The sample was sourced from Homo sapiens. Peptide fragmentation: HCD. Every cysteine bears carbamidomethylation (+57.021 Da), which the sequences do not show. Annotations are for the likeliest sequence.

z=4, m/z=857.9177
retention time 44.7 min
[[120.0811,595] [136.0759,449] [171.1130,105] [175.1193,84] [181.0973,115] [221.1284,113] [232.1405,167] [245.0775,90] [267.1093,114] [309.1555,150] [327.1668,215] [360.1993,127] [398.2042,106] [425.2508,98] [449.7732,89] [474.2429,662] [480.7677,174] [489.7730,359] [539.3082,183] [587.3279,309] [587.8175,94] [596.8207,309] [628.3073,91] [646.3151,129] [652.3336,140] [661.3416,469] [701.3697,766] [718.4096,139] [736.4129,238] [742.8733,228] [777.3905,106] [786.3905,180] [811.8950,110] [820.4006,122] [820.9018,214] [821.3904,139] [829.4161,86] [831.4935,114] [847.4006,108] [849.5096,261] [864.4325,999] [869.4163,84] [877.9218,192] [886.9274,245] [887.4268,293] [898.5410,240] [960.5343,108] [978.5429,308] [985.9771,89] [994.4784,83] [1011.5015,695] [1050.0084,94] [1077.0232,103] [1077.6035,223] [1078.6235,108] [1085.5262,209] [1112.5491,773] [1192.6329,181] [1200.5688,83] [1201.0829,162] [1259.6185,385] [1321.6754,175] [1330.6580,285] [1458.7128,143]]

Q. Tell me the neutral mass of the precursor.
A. (m/z − 1.00728) × 4 = 3427.642 Da.

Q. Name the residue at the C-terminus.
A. Arginine (R)

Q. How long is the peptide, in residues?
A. Its length is 29 residues.

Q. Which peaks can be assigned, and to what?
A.
m/z 175.1193: y1
m/z 232.1405: y2
m/z 360.1993: y3
m/z 474.2429: y4
m/z 587.3279: y5
m/z 701.3697: y6
m/z 864.4325: y7
m/z 1011.5015: y8
m/z 1112.5491: y9
m/z 1259.6185: y10
m/z 1330.6580: y11
m/z 1458.7128: y12
m/z 267.1093: b2
m/z 736.4129: b6
m/z 425.2508: b7²⁺
m/z 978.5429: b8
m/z 489.7730: b8²⁺
m/z 1077.6035: b9
m/z 539.3082: b9²⁺
m/z 1192.6329: b10
m/z 596.8207: b10²⁺
m/z 1321.6754: b11
m/z 661.3416: b11²⁺
m/z 742.8733: b12²⁺
m/z 786.3905: b13²⁺
m/z 886.9274: b15²⁺
m/z 985.9771: b17²⁺
m/z 1050.0084: b18²⁺
m/z 1085.5262: b19²⁺
m/z 847.4006: y7-NH3
m/z 994.4784: y8-NH3
m/z 820.4006: y14-NH3²⁺
m/z 960.5343: b8-H2O
m/z 480.7677: b8-H2O²⁺
m/z 587.8175: b10-H2O²⁺
m/z 652.3336: b11-H2O²⁺
m/z 777.3905: b13-H2O²⁺
m/z 820.9018: b14-H2O²⁺
m/z 821.3904: b14-NH3²⁺
m/z 877.9218: b15-H2O²⁺
m/z 1200.5688: b21-H2O²⁺
m/z 245.0775: internal DE
m/z 309.1555: internal PTQ-H2O
m/z 327.1668: internal PTQ
m/z 398.2042: internal PTQA
m/z 120.0811: immonium F
m/z 136.0759: immonium Y
m/z 887.4268: b15²⁺ iso1

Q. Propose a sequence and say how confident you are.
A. Q[+0.9840]HSRLIIEVDEYSSNPTQAFTFYNINQGR - very strong, 99%

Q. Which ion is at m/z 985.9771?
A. The peak at m/z 985.9771 belongs to b17²⁺, i.e. the first 17 residues (QHSRLIIEVDEYSSNPT), charge 2+.

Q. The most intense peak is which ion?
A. The ion y7 gives the peak at m/z 864.4325; it corresponds to the last 7 residues (YNINQGR), charge 1+.

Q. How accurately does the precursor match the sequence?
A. Error -0.5 ppm vs. calculated m/z 857.9181.

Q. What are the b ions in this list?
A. b2, b6, b7, b8, b9, b10, b11, b12, b13, b15, b17, b18 and b19.